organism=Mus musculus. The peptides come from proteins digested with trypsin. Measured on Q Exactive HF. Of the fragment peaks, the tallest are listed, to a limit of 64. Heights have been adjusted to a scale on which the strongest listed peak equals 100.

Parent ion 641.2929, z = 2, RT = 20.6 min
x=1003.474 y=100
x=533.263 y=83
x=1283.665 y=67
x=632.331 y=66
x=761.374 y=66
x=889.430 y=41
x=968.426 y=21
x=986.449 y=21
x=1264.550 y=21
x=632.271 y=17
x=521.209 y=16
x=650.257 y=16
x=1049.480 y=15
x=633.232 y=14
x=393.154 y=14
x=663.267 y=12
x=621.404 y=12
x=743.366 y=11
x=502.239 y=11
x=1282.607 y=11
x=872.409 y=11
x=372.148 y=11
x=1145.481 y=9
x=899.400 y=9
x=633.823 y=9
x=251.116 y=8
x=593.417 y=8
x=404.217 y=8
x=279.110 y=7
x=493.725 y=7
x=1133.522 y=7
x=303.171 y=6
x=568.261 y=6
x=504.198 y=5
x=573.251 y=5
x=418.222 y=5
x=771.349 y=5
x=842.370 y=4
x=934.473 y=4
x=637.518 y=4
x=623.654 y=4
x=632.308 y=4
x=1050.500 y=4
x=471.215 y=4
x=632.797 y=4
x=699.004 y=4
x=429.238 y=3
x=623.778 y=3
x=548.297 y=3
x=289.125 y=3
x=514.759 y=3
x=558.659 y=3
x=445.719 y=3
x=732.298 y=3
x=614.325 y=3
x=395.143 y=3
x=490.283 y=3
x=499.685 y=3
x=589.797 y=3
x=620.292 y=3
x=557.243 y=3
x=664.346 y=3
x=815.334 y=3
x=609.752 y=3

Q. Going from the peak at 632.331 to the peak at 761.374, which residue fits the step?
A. The peaks are 129.043 apart, matching glutamate (E) with residue mass 129.043.

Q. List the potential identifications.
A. FMNQEVETQR
Match confidence: 99%

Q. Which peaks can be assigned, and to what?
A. 303.171 (y2), 404.217 (y3), 533.263 (y4), 632.331 (y5), 761.374 (y6), 889.430 (y7), 1003.474 (y8), 502.239 (y8 2+), 279.110 (b2), 393.154 (b3), 521.209 (b4), 650.257 (b5), 614.325 (y5-H2O), 743.366 (y6-H2O), 872.409 (y7-NH3), 986.449 (y8-NH3), 493.725 (y8-NH3 2+), 633.232 (b5-NH3), 732.298 (b6-NH3), 251.116 (a2), 372.148 (int(NQE)), 471.215 (int(NQEV))